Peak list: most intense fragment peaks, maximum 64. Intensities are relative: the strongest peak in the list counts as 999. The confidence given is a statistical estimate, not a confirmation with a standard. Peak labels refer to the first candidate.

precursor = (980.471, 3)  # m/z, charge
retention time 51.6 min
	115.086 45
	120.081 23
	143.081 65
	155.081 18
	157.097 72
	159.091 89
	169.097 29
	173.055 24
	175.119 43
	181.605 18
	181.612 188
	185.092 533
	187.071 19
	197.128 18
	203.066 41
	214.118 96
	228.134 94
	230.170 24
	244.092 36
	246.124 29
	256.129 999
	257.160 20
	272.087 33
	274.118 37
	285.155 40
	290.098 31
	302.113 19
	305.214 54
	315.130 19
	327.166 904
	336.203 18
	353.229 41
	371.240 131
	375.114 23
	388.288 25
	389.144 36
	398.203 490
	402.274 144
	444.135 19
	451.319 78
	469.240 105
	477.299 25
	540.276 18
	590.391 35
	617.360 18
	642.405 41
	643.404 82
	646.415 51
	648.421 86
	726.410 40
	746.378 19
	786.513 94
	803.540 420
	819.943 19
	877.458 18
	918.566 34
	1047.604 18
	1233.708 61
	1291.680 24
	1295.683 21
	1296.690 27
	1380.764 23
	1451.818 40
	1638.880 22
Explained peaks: 451.32 (y1 +K[TMTpro]); 803.54 (y4 +PVR); 402.27 (y4^2); 918.57 (y5 +D); 1047.60 (y6 +E); 1233.71 (y8 +SV); 617.36 (y8^2); 1451.82 (y10 +AF); 726.41 (y10^2); 185.09 (b2 +[Acetyl]-AA); 256.13 (b3 +A); 327.17 (b4 +A); 398.20 (b5 +A); 469.24 (b6 +A); 540.28 (b7 +A); 590.39 (y2-NH3); 786.51 (y4-NH3); 157.10 (a2); 228.13 (a3); 115.09 (int(AA-CO)); 143.08 (int(AA)); 173.06 (int(GD)); 187.07 (int(DA)); 197.13 (int(PV)); 203.07 (int(DS)); 214.12 (int(AAA)); 244.09 (int(AGD)); 246.12 (int(SW-CO)); 272.09 (int(SDS-H2O)); 274.12 (int(SW)); 285.16 (int(AAAA)); 290.10 (int(SDS)); 302.11 (int(WD)); 315.13 (int(AAGD)); 353.23 (int(PVR)); 375.11 (int(GDSD)); 389.14 (int(DSW)); 120.08 (Imm-F); 159.09 (Imm-W); 305.21 (tag ion)
Likeliest peptide: [Acetyl]-AAAAAAAGDSDSWDADAFSVEDPVRK[TMTpro] (0.99)
Modifications: acetylation on the N-terminus and a TMTpro tag on K26
Theoretical neutral mass: 2938.3905 Da
Intensity explained: 84%
Bonds covered: 12 of 25
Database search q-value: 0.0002
Source protein: Eukaryotic translation initiation factor 3 subunit J (EIF3J, O75822)
Location: 2-27
Taxon: Homo sapiens
Order not shown by the fragments: A1-A2, G8-D16, A17-F18, S19-V20, P23-R25

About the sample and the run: Source species: Homo sapiens. Urea lysis, reduction and alkylation, chloroform-methanol precipitation, LysC/trypsin digestion, TMT labelling, basic pH reversed-phase fractionation (96 concatenated to 24, 12 analysed), LC-MS/MS on Orbitrap Eclipse. Recorded for this sample: material: Merkel cell carcinoma cells. Protease: trypsin. Instrument: Orbitrap Eclipse, HCD.